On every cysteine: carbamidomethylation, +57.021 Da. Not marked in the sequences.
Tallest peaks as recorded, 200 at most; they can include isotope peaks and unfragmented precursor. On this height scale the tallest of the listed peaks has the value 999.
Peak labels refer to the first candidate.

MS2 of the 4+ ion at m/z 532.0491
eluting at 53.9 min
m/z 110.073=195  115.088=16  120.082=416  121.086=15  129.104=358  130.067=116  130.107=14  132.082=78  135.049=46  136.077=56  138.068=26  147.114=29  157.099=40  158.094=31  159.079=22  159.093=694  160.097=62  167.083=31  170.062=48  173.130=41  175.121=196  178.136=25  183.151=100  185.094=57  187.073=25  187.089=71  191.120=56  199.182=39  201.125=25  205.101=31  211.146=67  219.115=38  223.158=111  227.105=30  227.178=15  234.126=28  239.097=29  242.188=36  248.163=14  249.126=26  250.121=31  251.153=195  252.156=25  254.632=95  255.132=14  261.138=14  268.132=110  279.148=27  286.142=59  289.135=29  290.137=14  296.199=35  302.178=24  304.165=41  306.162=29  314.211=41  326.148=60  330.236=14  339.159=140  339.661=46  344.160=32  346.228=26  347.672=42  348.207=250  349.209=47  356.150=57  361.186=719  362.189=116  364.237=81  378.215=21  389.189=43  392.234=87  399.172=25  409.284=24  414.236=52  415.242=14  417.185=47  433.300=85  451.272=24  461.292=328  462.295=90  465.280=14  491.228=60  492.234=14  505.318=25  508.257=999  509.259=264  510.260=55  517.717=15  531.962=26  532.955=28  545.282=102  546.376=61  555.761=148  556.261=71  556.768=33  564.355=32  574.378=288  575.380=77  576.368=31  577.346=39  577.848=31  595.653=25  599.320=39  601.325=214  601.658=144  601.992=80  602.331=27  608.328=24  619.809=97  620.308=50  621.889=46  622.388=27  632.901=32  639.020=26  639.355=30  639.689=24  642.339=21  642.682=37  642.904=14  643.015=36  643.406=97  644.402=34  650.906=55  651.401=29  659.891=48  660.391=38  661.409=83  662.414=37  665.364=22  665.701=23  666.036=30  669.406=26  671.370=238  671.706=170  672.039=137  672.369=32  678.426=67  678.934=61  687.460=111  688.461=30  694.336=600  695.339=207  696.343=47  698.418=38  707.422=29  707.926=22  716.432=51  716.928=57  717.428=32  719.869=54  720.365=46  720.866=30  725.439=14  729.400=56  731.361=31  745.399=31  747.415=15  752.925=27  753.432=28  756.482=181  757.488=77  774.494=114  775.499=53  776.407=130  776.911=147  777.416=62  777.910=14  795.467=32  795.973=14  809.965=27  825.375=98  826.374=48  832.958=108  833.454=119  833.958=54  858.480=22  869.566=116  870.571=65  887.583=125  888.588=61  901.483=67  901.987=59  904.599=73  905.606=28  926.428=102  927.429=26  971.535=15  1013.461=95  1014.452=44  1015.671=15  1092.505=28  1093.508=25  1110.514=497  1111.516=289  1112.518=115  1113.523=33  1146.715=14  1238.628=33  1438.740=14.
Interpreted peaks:
| m/z | ion |
|---|---|
| 175.121 | y1 |
| 304.165 | y2 |
| 361.186 | y3 |
| 508.257 | y4 |
| 254.632 | y4^2 |
| 694.336 | y5 |
| 347.672 | y5^2 |
| 825.375 | y6 |
| 926.428 | y7 |
| 1013.461 | y8 |
| 1110.514 | y9 |
| 555.761 | y9^2 |
| 619.809 | y10^2 |
| 1438.740 | y12 |
| 719.869 | y12^2 |
| 776.407 | y13^2 |
| 832.958 | y14^2 |
| 901.483 | y15^2 |
| 601.325 | y15^3 |
| 639.020 | y16^3 |
| 671.370 | y17^3 |
| 211.146 | b2 |
| 461.292 | b4 |
| 574.378 | b5 |
| 687.460 | b6 |
| 774.494 | b7 |
| 887.583 | b8 |
| 1015.671 | b9 |
| 650.906 | b12^2 |
| 716.432 | b13^2 |
| 158.094 | y1-NH3 |
| 344.160 | y3-NH3 |
| 491.228 | y4-NH3 |
| 339.159 | y5-NH3^2 |
| 1092.505 | y9-H2O |
| 756.482 | b7-H2O |
| 869.566 | b8-H2O |
| 707.422 | b13-H2O^2 |
| 183.151 | a2 |
| 433.300 | a4 |
| 157.099 | int PS-CO |
| 159.079 | int GE-CO |
| 167.083 | int PS-H2O |
| 173.130 | int IS-CO |
| 185.094 | int PS |
| 187.073 | int GE |
| 199.182 | int II-CO |
| 201.125 | int IS |
| 205.101 | int FG |
| 223.158 | int LH-CO |
| 227.178 | int II |
| 242.188 | int IK |
| 251.153 | int LH |
| 268.132 | int PST-H2O |
| 286.142 | int PST |
| 296.199 | int IIS-H2O |
| 314.211 | int IIS |
| 348.207 | int PLH |
| 364.237 | int LHI |
| 414.236 | int KPST |
| 417.185 | int PSTM |
| 451.272 | int HIIS |
| 661.409 | int PLHIIS |
| 110.073 | imm. H |
| 120.082 | imm. F |
| 159.093 | imm. W |
| 121.086 | imm. F 13C |
| 160.097 | imm. W 13C |
| 252.156 | int LH 13C |
| 255.132 | y4^2 13C |
| 339.661 | y5-NH3^2 13C |
| 349.209 | int PLH 13C |
| 362.189 | y3 13C |
| 415.242 | int KPST 13C |
| 462.295 | b4 13C |
| 492.234 | y4-NH3 13C |
| 509.259 | y4 13C |
| 510.260 | y4 13C2 |
| 556.261 | y9^2 13C |
| 556.768 | y9^2 13C2 |
| 575.380 | b5 13C |
| 601.658 | y15^3 13C |
| 601.992 | y15^3 13C2 |
| 602.331 | y15^3 13C3 |
| 620.308 | y10^2 13C |
| 639.355 | y16^3 13C |
| 639.689 | y16^3 13C2 |
| 662.414 | int PLHIIS 13C |
| 671.706 | y17^3 13C |
| 672.039 | y17^3 13C2 |
| 672.369 | y17^3 13C3 |
| 688.461 | b6 13C |
| 695.339 | y5 13C |
| 696.343 | y5 13C2 |
| 707.926 | b13-H2O^2 13C |
| 716.928 | b13^2 13C |
| 717.428 | b13^2 13C2 |
| 720.365 | y12^2 13C |
| 720.866 | y12^2 13C2 |
| 757.488 | b7-H2O 13C |
| 775.499 | b7 13C |
| 776.911 | y13^2 13C |
| 777.416 | y13^2 13C2 |
| 826.374 | y6 13C |
| 833.454 | y14^2 13C |
| 833.958 | y14^2 13C2 |
| 870.571 | b8-H2O 13C |
| 888.588 | b8 13C |
| 901.987 | y15^2 13C |
| 927.429 | y7 13C |
| 1093.508 | y9-H2O 13C |
| 1111.516 | y9 13C |
| 1112.518 | y9 13C2 |
| 1113.523 | y9 13C3 |
Rank 1: IPLHIISIKPSTMWFGER
Probability correct: 0.99
Alternatives: none
Molecular formula: C100H157N25O24S; Monoisotopic mass: 2124.1554 Da; Precursor error: +5.6 ppm; Source protein: Protein artemis (DCLRE1C, Q96SD1); Location: 280-297; Organism: Homo sapiens

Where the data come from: The sample derives from Homo sapiens. Proteins were subjected to digestion with trypsin. MS/MS fragmentation: HCD.